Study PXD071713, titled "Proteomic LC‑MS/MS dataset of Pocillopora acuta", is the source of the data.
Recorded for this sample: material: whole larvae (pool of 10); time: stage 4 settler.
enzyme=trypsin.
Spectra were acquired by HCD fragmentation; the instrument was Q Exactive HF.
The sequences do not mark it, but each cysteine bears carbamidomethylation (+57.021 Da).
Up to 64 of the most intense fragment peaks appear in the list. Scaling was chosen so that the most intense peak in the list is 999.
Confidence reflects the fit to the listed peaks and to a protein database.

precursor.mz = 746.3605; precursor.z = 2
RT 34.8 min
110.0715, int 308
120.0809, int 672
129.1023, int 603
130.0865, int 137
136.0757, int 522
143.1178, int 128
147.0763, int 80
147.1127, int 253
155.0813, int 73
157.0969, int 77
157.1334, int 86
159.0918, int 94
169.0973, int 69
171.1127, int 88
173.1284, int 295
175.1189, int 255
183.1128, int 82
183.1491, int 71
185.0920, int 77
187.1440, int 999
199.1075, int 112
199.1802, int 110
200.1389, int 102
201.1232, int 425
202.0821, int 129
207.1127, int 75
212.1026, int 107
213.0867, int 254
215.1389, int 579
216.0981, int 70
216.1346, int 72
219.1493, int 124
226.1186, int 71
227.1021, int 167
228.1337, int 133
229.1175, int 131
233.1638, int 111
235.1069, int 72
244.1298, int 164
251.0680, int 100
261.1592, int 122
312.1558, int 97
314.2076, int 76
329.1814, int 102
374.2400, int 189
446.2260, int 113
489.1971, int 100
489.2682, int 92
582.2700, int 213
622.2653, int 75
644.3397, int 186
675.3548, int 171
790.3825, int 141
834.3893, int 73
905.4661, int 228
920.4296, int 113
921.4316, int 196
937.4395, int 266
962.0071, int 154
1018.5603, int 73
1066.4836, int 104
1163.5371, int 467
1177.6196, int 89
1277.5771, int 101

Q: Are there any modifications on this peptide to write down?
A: No, nothing to report.

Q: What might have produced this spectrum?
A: TLNPEFDWDGAVK
Certainty: confident

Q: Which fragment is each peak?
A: 120.0809 Imm-F; 129.1023 y1-H2O; 130.0865 y1-NH3; 143.1178 internal AV-CO; 147.1127 y1; 159.0918 Imm-W; 171.1127 internal AV; 187.1440 a2; 199.1075 internal PE-CO; 200.1389 internal LN-CO; 212.1026 internal NP; 215.1389 b2; 227.1021 internal PE; 228.1337 internal LN; 312.1558 b3-NH3; 329.1814 b3; 374.2400 y4; 489.1971 internal PEFD; 489.2682 y5; 582.2700 y10++; 937.4395 y8; 1066.4836 y9; 1163.5371 y10; 1277.5771 y11